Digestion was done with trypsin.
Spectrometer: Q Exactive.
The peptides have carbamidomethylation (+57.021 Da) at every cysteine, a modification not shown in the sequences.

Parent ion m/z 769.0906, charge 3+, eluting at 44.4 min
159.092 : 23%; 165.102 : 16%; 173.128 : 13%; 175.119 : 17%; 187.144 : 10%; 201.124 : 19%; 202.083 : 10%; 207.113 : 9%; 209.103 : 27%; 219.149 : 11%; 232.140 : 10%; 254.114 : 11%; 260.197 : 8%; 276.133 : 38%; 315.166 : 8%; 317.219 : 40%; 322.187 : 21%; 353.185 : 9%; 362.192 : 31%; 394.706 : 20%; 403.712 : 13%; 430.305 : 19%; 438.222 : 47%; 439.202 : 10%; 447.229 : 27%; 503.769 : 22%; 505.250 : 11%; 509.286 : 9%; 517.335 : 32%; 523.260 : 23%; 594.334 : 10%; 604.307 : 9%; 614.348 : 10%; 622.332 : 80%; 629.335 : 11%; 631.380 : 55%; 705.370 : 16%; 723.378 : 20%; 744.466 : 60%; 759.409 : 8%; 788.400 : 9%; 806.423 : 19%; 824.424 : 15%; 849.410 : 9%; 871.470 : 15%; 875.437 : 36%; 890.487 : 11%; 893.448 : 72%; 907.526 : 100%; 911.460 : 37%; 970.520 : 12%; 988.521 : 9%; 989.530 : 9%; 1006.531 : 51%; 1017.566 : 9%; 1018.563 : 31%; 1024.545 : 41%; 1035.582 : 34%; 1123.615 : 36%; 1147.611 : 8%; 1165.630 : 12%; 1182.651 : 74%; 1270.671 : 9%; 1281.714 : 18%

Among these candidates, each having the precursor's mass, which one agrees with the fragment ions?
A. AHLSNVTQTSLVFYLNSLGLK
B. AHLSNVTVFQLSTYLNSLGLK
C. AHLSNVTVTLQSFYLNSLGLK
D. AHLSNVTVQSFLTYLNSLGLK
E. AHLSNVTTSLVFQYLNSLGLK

E fits best. The matched b and y ions number 13 for A, 13 for B, 13 for C, 13 for D and 21 for E.

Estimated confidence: 0.99
Assigned peaks:
- int LS-CO, 173.128
- int LS, 201.124
- int SN, 202.083
- b2, 209.103
- y2, 260.197
- int FQ, 276.133
- int LSN, 315.166
- y3, 317.219
- b3, 322.187
- b7-H2O^2, 353.185
- b7^2, 362.192
- b8-H2O^2, 403.712
- y4, 430.305
- b9-H2O^2, 447.229
- b10-H2O^2, 503.769
- b5-H2O, 505.250
- y9-H2O^2, 509.286
- y5, 517.335
- b5, 523.260
- a6, 594.334
- y6-NH3, 614.348
- b6, 622.332
- y6, 631.380
- b7-H2O, 705.370
- b7, 723.378
- y7, 744.466
- b8-H2O, 806.423
- b8, 824.424
- y8-NH3, 890.487
- b9-H2O, 893.448
- y8, 907.526
- b9, 911.460
- b10-H2O, 1006.531
- y9-H2O, 1017.566
- y9-NH3, 1018.563
- b10, 1024.545
- y9, 1035.582
- b11, 1123.615
- y10-NH3, 1165.630
- y10, 1182.651
- b12, 1270.671
- y11, 1281.714